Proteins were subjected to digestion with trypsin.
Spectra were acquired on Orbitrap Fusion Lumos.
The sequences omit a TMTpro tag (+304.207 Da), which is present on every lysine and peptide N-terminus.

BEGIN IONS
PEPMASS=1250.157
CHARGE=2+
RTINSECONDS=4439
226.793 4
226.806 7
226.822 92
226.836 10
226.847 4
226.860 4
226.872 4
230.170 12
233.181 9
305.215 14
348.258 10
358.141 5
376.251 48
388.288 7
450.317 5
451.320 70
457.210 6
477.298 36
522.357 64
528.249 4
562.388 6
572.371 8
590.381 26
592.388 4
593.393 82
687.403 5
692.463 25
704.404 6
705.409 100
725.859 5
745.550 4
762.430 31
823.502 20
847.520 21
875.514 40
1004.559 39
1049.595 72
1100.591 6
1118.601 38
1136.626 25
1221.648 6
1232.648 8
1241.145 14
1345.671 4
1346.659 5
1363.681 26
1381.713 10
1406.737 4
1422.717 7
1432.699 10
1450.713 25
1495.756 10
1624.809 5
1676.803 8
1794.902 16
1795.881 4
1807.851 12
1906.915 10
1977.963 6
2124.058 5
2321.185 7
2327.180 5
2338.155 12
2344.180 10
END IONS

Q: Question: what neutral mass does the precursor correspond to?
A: With 1.00728 as the proton mass, (m/z − 1.00728) × 2 = 2498.299 Da.

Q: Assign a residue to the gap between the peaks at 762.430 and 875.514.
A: The gap comes to 113.084. The residue that fits is leucine or isoleucine (L/I), residue mass 113.084.

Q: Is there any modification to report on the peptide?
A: Modifications to report: none.

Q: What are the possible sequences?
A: ATIDGLENMNSPEMVAAK
Confidence: very strong, 99%
Other contenders: -

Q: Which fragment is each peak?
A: whole tag (305.215); a1 (348.258); int. PEM (358.141); b1 (376.251); y1 (451.320); int. PEMV (457.210); b2 (477.298); y2 (522.357); int. PEMVA (528.249); a3 (562.388); b3-H2O (572.371); b3 (590.381); y3 (593.393); b4-H2O (687.403); y4 (692.463); b4 (705.409); b5 (762.430); y5 (823.502); a6 (847.520); b6 (875.514); b7 (1004.559); y7 (1049.595); b8-H2O (1100.591); b8 (1118.601); y8 (1136.626); prec-H2O^2 (1241.145); b10-H2O (1345.671); b10-NH3 (1346.659); b10 (1363.681); y10 (1381.713); a11 (1422.717); b11-H2O (1432.699); b11 (1450.713); y11 (1495.756); y12 (1624.809); b13 (1676.803); y14 (1794.902); b14 (1807.851); b15 (1906.915); b16 (1977.963); y17 (2124.058)

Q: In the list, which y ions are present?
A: y1, y2, y3, y4, y5, y7, y8, y10, y11, y12, y14 and y17.